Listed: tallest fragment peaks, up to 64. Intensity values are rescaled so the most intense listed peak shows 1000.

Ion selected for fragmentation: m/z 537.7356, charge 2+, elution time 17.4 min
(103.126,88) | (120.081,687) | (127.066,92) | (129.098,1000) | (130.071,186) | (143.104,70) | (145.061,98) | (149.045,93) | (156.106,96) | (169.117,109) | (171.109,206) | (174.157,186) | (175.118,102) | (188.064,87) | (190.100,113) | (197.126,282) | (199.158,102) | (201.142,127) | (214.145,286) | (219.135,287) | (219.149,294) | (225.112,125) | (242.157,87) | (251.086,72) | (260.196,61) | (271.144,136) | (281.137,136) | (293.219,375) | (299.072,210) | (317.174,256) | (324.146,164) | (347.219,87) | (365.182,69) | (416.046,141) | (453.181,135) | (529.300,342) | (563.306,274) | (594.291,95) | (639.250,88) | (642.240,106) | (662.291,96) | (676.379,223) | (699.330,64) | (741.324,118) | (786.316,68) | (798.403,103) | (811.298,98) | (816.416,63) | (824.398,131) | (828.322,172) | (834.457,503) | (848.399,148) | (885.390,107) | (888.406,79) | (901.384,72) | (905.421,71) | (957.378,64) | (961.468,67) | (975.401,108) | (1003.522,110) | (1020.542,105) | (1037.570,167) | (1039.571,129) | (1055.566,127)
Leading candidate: VFWHEGENG (confidence 0.85)
Calculated mass: 1073.4567 Da | Cleavages seen: 5 of 8 | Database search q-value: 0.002 | Measured neutral mass: 1073.457 Da | Residues whose order the peaks leave open: H4-E5, G6-E7, N8-G9
What each peak is:
y6	642.24
y7	828.32
y8	975.40
b5	699.33
b7	885.39
y7-NH3	811.30
y8-H2O	957.38
a2	219.15
F immonium	120.08

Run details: The peptides come from proteins digested with trypsin.